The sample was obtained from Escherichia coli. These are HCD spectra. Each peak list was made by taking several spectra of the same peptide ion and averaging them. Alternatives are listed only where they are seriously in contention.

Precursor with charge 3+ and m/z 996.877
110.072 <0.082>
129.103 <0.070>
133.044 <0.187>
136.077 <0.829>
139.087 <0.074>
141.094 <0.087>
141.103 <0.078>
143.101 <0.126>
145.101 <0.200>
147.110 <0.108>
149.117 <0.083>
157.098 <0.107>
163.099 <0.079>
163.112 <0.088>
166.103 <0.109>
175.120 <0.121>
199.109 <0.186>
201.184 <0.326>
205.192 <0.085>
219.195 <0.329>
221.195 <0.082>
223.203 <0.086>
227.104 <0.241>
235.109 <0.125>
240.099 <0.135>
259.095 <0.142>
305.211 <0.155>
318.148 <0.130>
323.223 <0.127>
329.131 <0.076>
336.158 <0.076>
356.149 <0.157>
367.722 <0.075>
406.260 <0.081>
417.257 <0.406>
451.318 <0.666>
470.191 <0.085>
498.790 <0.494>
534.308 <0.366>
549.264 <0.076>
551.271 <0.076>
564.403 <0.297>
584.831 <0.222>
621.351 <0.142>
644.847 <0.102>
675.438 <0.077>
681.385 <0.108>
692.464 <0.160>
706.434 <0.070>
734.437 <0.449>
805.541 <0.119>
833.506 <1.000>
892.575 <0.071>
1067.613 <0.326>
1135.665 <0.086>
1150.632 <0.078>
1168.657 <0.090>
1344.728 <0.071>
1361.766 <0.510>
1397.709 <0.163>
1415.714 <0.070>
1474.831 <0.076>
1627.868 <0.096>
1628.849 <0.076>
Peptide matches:
#1 (+304.21)-TGGTLVYATC(+57.02)SVLPEENSLQIK(+304.21)	0.99
Theoretical neutral mass: 2987.6099 Da
Share of listed intensity explained: 62%
Backbone bonds with an ion: 15 of 21
Protein: Ribosomal RNA small subunit methyltransferase B (rsmB, P36929)
Location: 366-387
Organism: Escherichia coli
Fragment assignments:
110.072 <0.082> (?)
129.103 <0.070> (?)
133.044 <0.187> (imm C(cam))
136.077 <0.829> (imm Y)
139.087 <0.074> (?)
141.094 <0.087> (?)
141.103 <0.078> (?)
143.101 <0.126> (?)
145.101 <0.200> (?)
147.110 <0.108> (?)
149.117 <0.083> (?)
157.098 <0.107> (?)
163.099 <0.079> (?)
163.112 <0.088> (?)
166.103 <0.109> (?)
175.120 <0.121> (?)
199.109 <0.186> (internal PE-CO)
201.184 <0.326> (?)
205.192 <0.085> (?)
219.195 <0.329> (?)
221.195 <0.082> (?)
223.203 <0.086> (?)
227.104 <0.241> (internal PE)
235.109 <0.125> (internal YA)
240.099 <0.135> (?)
259.095 <0.142> (internal EE)
305.211 <0.155> (whole tag)
318.148 <0.130> (internal YAT-H2O)
323.223 <0.127> (?)
329.131 <0.076> (?)
336.158 <0.076> (internal YAT)
356.149 <0.157> (internal PEE)
367.722 <0.075> (?)
406.260 <0.081> (b1)
417.257 <0.406> (?)
451.318 <0.666> (y1)
470.191 <0.085> (internal PEEN)
498.790 <0.494> (?)
534.308 <0.366> (?)
549.264 <0.076> (?)
551.271 <0.076> (?)
564.403 <0.297> (y2)
584.831 <0.222> (?)
621.351 <0.142> (b4)
644.847 <0.102> (?)
675.438 <0.077> (y3-NH3)
681.385 <0.108> (y9++)
692.464 <0.160> (y3)
706.434 <0.070> (a5)
734.437 <0.449> (b5)
805.541 <0.119> (y4)
833.506 <1.000> (b6)
892.575 <0.071> (y5)
1067.613 <0.326> (b8)
1135.665 <0.086> (y7)
1150.632 <0.078> (b9-H2O)
1168.657 <0.090> (b9)
1344.728 <0.071> (y9-NH3)
1361.766 <0.510> (y9)
1397.709 <0.163> (b11-H2O)
1415.714 <0.070> (b11)
1474.831 <0.076> (y10)
1627.868 <0.096> (b13)
1628.849 <0.076> (b13 iso1)